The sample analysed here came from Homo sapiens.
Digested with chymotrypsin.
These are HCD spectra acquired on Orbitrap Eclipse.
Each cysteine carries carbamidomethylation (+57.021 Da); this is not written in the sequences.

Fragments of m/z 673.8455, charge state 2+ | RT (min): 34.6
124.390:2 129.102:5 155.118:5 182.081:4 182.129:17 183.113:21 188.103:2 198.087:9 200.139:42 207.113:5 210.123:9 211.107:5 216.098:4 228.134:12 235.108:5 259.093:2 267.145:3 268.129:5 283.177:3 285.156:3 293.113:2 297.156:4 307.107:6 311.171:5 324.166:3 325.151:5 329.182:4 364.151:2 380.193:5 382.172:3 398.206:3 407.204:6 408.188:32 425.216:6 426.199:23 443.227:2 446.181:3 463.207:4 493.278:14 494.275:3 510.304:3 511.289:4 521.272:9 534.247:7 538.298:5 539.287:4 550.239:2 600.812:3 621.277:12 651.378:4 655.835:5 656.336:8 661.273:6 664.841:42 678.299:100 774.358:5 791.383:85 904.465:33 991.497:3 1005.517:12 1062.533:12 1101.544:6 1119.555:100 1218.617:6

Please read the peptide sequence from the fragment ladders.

A neutral mass of 1345.676 Da follows from the precursor at m/z 673.8455 with charge 2+.

y-ion series, C-terminus onward, starting at 19.018 (water plus a proton):
y2 307.107: +288.089 = a gap, perhaps C(+57.02) + Q
y3 463.207: +156.100 = R
y4 534.247: +71.040 = A
y5 621.277: +87.030 = S
y6 678.299: +57.022 = G
y7 791.383: +113.084 = L/I
y8 904.465: +113.082 = L/I
y9 1005.517: +101.052 = T
y10 1062.533: +57.016 = G
y11 1119.555: +57.022 = G
y12 1218.617: +99.062 = V
Difference between MH+ and the last y ion: 128.07 = Q

b ions, from the N-terminus, starting at a proton (1.007):
b2 228.134: +227.127 = a gap, perhaps A + R, or L/I + N, or Q + V
b3 285.156: +57.022 = G
b5 443.227: +158.071 = a gap, perhaps A + S, or G + T

That gives QVGGTLLGSAR[288.089 Da]; these steps do not settle the rest. L = Leu or Ile.

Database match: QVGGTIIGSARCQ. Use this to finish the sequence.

C(+57.02)Q weighs 288.089, for the gap of 288.089.
Its calculated mass is 1345.677 Da, and the precursor gives 1345.676.

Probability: 99%
Marked peaks:
y(2)	307.11
y(3)	463.21
y(4)	534.25
y(5)	621.28
y(6)	678.30
y(7)	791.38
y(8)	904.47
y(9)	1005.52
y(10)	1062.53
y(11)	1119.56
y(12)	1218.62
b(2)	228.13
b(3)	285.16
b(5)	443.23
b(12)(2+)	600.81
y(3)-17	446.18
y(6)-17	661.27
y(7)-17	774.36
y(11)-18	1101.54
b(2)-18	210.12
b(2)-17	211.11
b(3)-18	267.15
b(3)-17	268.13
b(4)-18	324.17
b(4)-17	325.15
b(5)-18	425.22
b(5)-17	426.20
b(6)-18	538.30
b(6)-17	539.29
b(7)-18	651.38
a(2)	200.14
precursor-18(2+)	664.84
internal GGT-18	198.09
internal GGT	216.10
internal GGTI	329.18